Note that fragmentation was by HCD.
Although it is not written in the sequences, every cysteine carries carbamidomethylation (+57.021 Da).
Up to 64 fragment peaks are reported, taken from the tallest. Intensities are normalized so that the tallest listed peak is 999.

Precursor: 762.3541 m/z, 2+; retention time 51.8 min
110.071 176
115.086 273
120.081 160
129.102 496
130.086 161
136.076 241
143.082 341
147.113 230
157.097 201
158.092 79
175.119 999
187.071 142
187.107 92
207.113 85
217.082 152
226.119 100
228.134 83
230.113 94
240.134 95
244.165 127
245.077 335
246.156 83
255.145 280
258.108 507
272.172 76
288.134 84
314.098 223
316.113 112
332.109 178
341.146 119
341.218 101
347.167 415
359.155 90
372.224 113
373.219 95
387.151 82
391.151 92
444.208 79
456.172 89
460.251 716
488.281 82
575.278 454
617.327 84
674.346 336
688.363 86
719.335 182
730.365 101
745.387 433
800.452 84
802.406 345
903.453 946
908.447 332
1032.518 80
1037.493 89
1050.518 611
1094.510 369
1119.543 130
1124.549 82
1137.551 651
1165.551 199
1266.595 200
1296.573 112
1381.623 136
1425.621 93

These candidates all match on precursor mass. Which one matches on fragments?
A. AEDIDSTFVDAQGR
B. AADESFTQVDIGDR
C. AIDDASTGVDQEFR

(B)

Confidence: 99%
Explained peaks:
  175.12 y1
  903.45 y8
  460.25 y4
  1137.55 y10
  1050.52 y9
  258.11 b3
  575.28 y5
  347.17 y3
  802.41 y7
  143.08 b2
  674.35 y6
  245.08 int. DE
  115.09 a2
  314.10 int. DES-H2O
  1266.60 y11
  332.11 int. DES
  120.08 imm F
  217.08 int. ES
  187.07 int. AD
  1381.62 y12
  1119.54 y10-H2O
  316.11 int. ADE
  230.11 a3
  359.16 a4
  456.17 b5-H2O
  228.13 int. QV
  387.15 b4
  1032.52 y9-H2O
  158.09 y1-NH3
  444.21 int. TQVD